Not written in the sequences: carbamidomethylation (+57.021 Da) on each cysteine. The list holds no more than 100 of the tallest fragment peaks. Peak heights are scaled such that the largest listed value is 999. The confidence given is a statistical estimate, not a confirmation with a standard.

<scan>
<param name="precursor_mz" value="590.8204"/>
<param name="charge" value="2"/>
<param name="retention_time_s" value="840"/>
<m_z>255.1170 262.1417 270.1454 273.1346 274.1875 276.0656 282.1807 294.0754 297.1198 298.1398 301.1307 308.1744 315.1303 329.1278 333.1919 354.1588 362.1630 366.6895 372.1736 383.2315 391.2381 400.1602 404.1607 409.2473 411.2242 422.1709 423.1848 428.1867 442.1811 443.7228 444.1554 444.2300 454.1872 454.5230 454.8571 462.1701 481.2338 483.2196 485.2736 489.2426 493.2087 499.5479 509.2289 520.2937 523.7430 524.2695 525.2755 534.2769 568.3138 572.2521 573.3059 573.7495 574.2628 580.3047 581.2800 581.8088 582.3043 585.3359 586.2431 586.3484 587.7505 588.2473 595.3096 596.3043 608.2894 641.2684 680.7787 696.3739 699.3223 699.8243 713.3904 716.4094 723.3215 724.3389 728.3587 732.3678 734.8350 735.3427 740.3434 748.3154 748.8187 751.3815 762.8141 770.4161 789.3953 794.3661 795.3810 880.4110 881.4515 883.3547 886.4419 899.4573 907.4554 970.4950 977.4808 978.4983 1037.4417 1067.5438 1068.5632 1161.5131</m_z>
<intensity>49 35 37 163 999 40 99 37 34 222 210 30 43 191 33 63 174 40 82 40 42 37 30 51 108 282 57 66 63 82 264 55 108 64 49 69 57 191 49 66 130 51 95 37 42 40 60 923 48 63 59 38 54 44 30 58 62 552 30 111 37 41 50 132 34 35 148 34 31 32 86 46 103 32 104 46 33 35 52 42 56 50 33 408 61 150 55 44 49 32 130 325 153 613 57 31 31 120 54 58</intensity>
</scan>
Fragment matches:
274.1875	y2
585.3359	y5
713.3904	y6
770.4161	y7
899.4573	y8
970.4950	y9
1067.5438	y10
534.2769	y10(2+)
282.1807	b3
411.2242	b4
596.3043	b6
907.4554	b9
568.3138	y5-17
696.3739	y6-17
881.4515	y8-18
525.2755	y10-18(2+)
383.2315	a4
581.8088	prec-18(2+)
582.3043	prec-17(2+)
297.1198	internal EGQ-18
298.1398	internal PAE
315.1303	internal EGQ
483.2196	internal PAEGQ
Likeliest peptide: LPAEGQPVDVR (prob. 99%)
Modifications: none
Precursor mass error: +1.2 ppm
Backbone bonds with an ion: 7 of 10
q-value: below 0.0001
Source protein: Holliday junction branch migration complex subunit RuvA (ruvA, Q1D2J5)
Precursor neutral mass: 1179.626 Da
Residues whose order the peaks leave open: P7-D9, V10-R11

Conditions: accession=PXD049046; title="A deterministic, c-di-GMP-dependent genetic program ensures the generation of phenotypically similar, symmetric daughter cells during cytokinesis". The sample was sourced from Myxococcus xanthus. Conditions of this sample: material: cells; treatment: biotin 100 µM and cephalexin 35 µg/ml; time: 4 h; medium: 1% CTT liquid medium; extract: streptavidin enrichment of biotinylated proteins, on-bead tryptic digest. Digestion was done with trypsin. Acquisition: HCD on Orbitrap Exploris 480.